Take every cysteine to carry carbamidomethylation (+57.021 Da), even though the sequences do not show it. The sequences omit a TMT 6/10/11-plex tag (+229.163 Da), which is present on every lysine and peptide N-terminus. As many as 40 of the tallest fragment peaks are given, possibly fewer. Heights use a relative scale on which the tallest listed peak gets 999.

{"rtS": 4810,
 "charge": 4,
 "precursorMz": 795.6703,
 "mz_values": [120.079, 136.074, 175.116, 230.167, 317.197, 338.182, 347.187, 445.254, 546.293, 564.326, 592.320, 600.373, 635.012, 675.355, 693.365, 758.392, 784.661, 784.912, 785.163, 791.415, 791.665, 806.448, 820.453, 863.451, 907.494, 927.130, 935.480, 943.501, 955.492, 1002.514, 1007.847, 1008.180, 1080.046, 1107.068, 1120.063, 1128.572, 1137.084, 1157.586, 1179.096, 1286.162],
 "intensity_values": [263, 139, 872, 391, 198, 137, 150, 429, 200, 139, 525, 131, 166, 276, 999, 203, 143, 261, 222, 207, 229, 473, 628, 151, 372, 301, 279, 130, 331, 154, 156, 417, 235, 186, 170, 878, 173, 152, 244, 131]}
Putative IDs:
- SQFTITPGSEQIRATIERDGYAQILR (confidence 99%)
Mods: only the fixed ones; Molecular formula: C136[13C]4H228N39[15N]O44; Calculated monoisotopic mass: 3178.6938 Da; Explained intensity: 80%; Bond coverage: 13 of 25; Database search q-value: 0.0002; Species: Mus musculus; Measured neutral mass: 3178.652 Da
What each peak is: b4 693.365, y20-NH3^2+ 1128.572, y1 175.116, y7 820.453, b3 592.320, b5 806.448, b2 445.254, intact tag 230.167, b6 907.494, b23^3+ 927.130, y8 935.480, b4-H2O 675.355, Imm-F 120.079, y21-NH3^2+ 1179.096, y19-NH3^2+ 1080.046, parent-NH3^4+ isotope 791.665, parent-NH3^4+ 791.415, y20^3+ 758.392, y9^2+ 546.293, b1 317.197, y20^2+ 1137.084, y16^3+ 635.012, b25^3+ 1002.514, y23^3+ 863.451, Imm-Y 136.074, a3 564.326, y23-NH3^2+ 1286.162, y5 600.373, y16-NH3^2+ 943.501

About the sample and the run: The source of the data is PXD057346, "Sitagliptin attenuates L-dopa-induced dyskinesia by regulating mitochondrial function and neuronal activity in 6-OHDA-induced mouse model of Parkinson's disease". The sample material stems from Mus musculus. Sample details: run type: fraction series; material: striatum; mixed conditions: vehicle + L-dopa and sitagliptin + L-dopa; fraction: fraction 09. The digest was prepared with trypsin. The peptide ions were fragmented by HCD; the mass spectrometer was Orbitrap Exploris 240.